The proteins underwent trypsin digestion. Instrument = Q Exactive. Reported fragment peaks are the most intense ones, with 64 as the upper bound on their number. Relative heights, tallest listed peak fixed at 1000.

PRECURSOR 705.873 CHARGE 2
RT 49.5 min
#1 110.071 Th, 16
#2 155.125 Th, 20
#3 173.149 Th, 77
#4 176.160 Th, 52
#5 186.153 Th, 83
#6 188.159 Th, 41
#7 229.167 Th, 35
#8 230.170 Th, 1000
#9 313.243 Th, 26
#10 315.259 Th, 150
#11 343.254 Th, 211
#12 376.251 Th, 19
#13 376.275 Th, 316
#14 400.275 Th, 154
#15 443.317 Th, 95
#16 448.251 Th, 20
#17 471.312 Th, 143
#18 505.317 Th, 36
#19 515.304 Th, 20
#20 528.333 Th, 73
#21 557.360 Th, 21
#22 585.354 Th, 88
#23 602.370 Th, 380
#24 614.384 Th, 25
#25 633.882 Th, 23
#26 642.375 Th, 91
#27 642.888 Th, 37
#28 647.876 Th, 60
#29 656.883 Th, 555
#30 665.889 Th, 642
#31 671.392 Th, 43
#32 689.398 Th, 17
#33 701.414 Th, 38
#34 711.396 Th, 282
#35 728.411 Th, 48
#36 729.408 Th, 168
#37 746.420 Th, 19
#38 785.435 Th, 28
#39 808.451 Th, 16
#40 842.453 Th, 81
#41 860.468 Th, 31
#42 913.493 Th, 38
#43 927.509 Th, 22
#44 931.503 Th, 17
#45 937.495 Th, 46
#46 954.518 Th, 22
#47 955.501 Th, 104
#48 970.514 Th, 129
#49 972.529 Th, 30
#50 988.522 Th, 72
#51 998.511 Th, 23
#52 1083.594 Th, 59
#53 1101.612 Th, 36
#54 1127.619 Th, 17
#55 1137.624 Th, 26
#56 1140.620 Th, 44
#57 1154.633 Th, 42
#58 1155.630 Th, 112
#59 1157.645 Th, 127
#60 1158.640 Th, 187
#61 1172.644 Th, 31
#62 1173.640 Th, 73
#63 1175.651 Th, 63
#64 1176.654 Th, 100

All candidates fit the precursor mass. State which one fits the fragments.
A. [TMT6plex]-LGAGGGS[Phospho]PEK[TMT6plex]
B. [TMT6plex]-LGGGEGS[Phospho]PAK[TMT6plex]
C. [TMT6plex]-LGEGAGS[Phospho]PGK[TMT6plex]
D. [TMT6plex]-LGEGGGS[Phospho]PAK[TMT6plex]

It's A: [TMT6plex]-LGAGGGS[Phospho]PEK[TMT6plex]. The b and y ion matches total 9 for A, 3 for B, 3 for C and 3 for D.

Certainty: 99%
Fragment annotation: y1 = 376.275, y2 = 505.317, y3 = 602.370, b1 = 343.254, b2 = 400.275, b3 = 471.312, b4 = 528.333, b5 = 585.354, b6 = 642.375, y4-H3PO4 = 671.392, y5-H3PO4 = 728.411, y6-H3PO4 = 785.435, y7-H3PO4 = 842.453, y8-H3PO4 = 913.493, y9-H3PO4 = 970.514, b7-H3PO4 = 711.396, b8-H3PO4 = 808.451, b9-H3PO4 = 937.495, a1 = 315.259, a3 = 443.317, a5 = 557.360, a6 = 614.384, parent-H3PO4++ = 656.883, whole tag = 230.170